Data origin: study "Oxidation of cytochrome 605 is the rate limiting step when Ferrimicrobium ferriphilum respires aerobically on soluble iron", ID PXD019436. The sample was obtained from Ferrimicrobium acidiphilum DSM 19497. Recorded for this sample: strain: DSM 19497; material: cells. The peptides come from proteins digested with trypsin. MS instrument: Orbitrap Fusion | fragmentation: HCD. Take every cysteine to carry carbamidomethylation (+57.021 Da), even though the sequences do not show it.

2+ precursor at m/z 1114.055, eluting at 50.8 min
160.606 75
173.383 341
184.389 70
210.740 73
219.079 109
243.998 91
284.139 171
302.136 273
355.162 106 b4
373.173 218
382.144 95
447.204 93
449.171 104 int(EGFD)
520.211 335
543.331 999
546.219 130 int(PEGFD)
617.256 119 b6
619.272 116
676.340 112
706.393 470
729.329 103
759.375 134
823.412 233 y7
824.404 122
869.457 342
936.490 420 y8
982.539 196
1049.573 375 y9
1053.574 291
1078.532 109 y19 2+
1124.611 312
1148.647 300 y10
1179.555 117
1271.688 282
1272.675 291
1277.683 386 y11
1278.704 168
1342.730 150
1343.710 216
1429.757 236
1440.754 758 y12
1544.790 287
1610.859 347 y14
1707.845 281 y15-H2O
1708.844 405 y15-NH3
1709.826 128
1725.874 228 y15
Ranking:
1. APEGFDGLYEVLLNAQTYAR, probability 99%
Modified residues: none; Calculated mass: 2226.0957 Da; Matched intensity: 38%; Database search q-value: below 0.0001; From protein: Putative peptidase (FEAC_01050, A0A0D8FXW7); Residues: 254-273; Species: Ferrimicrobium acidiphilum; Neutral mass: 2226.095 Da; Termini: one end was not made by the enzyme